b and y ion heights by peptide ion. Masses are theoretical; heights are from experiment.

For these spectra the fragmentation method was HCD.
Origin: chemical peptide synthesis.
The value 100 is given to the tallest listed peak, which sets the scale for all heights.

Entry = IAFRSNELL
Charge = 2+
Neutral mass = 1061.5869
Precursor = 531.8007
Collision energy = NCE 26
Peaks
[132.102,16] = y(1)
[185.128,11] = b(2)
[245.186,12] = y(2)
[332.197,1] = b(3)
[345.190,1] = b(6)²⁺
[374.229,1] = y(3)
[409.711,32] = b(7)²⁺
[466.253,8] = b(8)²⁺
[475.259,1] = y(8)²⁺
[488.298,2] = b(4)
[575.330,1] = b(5)
[689.373,4] = b(6)
[731.405,2] = y(6)
[818.416,100] = b(7)
[878.473,18] = y(7)
[931.500,33] = b(8)
[949.510,11] = y(8)

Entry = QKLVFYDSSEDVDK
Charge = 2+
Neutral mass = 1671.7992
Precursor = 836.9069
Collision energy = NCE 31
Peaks
[147.113,17] = y(1)
[257.161,15] = b(2)
[262.140,36] = y(2)
[361.208,22] = y(3)
[370.245,56] = b(3)
[469.313,14] = b(4)
[476.235,21] = y(4)
[605.278,9] = y(5)
[616.382,4] = b(5)
[692.310,14] = y(6)
[763.854,2] = b(13)²⁺
[772.878,10] = y(13)²⁺
[779.342,33] = y(7)
[894.369,35] = y(8)
[1057.432,61] = y(9)
[1197.579,1] = b(10)
[1204.500,100] = y(10)
[1303.569,56] = y(11)
[1312.606,3] = b(11)
[1416.653,41] = y(12)

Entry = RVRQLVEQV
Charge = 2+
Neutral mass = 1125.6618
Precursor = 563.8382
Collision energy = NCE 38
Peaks
[118.086,11] = y(1)
[246.145,12] = y(2)
[256.177,4] = b(2)
[270.672,17] = b(4)²⁺
[327.214,18] = b(5)²⁺
[376.748,18] = b(6)²⁺
[412.278,8] = b(3)
[441.269,100] = b(7)²⁺
[505.299,31] = b(8)²⁺
[653.421,4] = b(5)
[752.489,3] = b(6)
[871.500,5] = y(7)
[881.532,8] = b(7)
[970.568,11] = y(8)

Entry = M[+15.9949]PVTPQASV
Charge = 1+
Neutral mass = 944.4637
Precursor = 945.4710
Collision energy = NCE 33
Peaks
[205.118,3] = y(2)
[245.095,27] = b(2)
[276.155,1] = y(3)
[344.164,38] = b(3)
[404.214,7] = y(4)
[445.212,34] = b(4)
[501.267,100] = y(5)
[542.264,1] = b(5)
[602.314,25] = y(6)
[670.323,2] = b(6)
[741.360,2] = b(7)
[798.436,3] = y(8)
[828.392,1] = b(8)